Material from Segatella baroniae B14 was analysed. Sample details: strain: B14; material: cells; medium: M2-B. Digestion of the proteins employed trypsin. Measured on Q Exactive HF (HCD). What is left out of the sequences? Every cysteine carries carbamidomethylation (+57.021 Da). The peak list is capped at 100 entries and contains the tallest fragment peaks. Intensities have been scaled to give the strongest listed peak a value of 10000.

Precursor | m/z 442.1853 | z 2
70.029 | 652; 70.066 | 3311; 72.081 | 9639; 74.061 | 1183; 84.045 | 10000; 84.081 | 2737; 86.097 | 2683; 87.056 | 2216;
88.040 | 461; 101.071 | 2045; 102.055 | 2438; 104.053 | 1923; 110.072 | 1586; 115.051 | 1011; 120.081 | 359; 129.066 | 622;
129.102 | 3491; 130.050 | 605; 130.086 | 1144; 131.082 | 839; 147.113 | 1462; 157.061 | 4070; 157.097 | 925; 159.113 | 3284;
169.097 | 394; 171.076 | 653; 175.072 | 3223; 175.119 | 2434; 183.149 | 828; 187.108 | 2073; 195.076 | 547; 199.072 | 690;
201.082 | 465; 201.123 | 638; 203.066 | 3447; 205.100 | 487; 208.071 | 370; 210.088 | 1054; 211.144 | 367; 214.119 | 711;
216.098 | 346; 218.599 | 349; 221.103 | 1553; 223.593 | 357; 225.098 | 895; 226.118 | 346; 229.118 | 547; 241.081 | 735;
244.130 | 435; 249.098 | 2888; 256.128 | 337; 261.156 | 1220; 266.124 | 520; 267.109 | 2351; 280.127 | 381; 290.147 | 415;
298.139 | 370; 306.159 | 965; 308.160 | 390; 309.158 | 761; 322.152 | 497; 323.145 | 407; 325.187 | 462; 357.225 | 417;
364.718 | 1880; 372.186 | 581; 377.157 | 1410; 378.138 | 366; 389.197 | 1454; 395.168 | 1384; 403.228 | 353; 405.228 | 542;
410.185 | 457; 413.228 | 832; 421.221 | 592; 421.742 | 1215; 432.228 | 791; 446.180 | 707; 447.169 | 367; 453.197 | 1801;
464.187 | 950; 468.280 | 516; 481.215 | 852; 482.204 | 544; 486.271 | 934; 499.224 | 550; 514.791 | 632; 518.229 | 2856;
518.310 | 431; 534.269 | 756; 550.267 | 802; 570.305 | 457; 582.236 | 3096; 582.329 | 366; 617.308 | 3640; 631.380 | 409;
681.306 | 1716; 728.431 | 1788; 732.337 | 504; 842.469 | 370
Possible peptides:
1) SDVEM[Oxidation]MR (weak)
2) SDVEMM[Oxidation]R (very weak)
3) SDM[Oxidation]EVMR (very weak)
Protein match: Peptidyl-prolyl cis-trans isomerase family protein (PBR_2815, D8DZV4)
Residues: 76-82
Protein's organism: Segatella baroniae
Neutral mass: 882.356 Da
Fragment matches for the first candidate:
175.119: y1+
306.159: y2+
453.197: y3+
582.236: y4+
681.306: y5+
203.066: b2+
389.197: y3-CH4SO+
617.308: y5-CH4SO+
732.337: y6-CH4SO+
175.072: a2+
410.185: precursor-CH4SO++
72.081: imm(V)
84.045: imm(E-H2O)
88.040: imm(D)
102.055: imm(E)
104.053: imm(M)
Apparently also in the isolation window: EHQSQESVNPIKENK, charge 4, m/z 442.47; its peaks: y1+ 147.113, y2+ 261.156, b2+ 267.109, b3+ 395.168, y5+ 631.380, y6+ 728.431, y7+ 842.469